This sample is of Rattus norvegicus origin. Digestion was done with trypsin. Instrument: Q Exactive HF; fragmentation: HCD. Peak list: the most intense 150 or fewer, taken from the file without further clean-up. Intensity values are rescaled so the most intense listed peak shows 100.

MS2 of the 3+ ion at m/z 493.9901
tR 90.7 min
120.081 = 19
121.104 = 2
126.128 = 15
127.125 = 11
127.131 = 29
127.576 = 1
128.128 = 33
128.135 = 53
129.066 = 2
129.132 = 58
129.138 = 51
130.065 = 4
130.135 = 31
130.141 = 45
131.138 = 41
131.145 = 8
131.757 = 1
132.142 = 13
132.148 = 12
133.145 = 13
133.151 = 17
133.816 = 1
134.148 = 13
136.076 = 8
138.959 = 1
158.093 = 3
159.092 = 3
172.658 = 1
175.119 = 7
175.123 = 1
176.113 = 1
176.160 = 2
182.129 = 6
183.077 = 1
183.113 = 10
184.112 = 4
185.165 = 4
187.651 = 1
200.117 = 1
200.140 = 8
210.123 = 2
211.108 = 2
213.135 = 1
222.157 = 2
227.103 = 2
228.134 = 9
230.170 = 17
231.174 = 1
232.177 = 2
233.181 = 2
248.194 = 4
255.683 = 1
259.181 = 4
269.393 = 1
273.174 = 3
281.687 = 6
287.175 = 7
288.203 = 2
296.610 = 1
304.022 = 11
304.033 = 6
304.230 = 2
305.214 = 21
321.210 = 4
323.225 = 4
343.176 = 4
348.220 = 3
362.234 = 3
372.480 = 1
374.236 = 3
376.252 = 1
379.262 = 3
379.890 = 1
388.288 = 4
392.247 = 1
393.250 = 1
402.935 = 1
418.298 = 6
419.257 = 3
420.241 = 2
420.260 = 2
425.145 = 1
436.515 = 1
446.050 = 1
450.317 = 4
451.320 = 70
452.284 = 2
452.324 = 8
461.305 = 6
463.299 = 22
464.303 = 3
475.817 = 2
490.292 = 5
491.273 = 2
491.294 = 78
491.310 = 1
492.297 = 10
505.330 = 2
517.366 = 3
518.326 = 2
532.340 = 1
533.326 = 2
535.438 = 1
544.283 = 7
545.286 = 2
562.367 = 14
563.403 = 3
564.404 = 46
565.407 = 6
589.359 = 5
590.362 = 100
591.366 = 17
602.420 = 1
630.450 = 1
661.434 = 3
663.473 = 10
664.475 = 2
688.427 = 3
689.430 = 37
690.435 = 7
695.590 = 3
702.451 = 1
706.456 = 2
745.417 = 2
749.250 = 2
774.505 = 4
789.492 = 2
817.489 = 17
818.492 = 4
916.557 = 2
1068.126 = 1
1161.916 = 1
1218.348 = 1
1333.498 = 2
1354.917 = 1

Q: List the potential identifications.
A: [TMTpro]-WVVQVLK[TMTpro] (0.98)

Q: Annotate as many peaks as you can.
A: 590.362 (b(2)) | 491.294 (b(1)) | 451.320 (y(1)) | 129.132 (tag reporter) | 128.135 (tag reporter) | 129.138 (tag reporter) | 564.404 (y(2)) | 130.141 (tag reporter) | 131.138 (tag reporter) | 689.430 (b(3)) | 128.128 (tag reporter) | 130.135 (tag reporter) | 127.131 (tag reporter) | 463.299 (a(1)) | 305.214 (tag ion) | 817.489 (b(4)) | 591.366 (b(2) 13C) | 133.151 (tag reporter) | 126.128 (tag reporter) | 562.367 (a(2)) | 133.145 (tag reporter) | 134.148 (tag reporter) | 132.142 (tag reporter) | 132.148 (tag reporter) | 127.125 (tag reporter) | 663.473 (y(3)) | 492.297 (b(1) 13C) | 228.134 (internal VQ) | 131.145 (tag reporter) | 452.324 (y(1) 13C) | 200.140 (internal VQ-CO) | 690.435 (b(3) 13C) | 565.407 (y(2) 13C) | 818.492 (b(4) 13C) | 774.505 (y(4)-NH3) | 661.434 (a(3)) | 159.092 (imm(W)) | 464.303 (a(1) 13C) | 789.492 (a(4)) | 664.475 (y(3) 13C) | 916.557 (b(5))

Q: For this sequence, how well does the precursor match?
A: Against the calculated m/z of 493.9896, the error is +1.0 ppm.

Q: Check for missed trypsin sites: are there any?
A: Zero.

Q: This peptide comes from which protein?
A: Flavin-containing monooxygenase 1 (Fmo1, P36365), residues 388 to 394.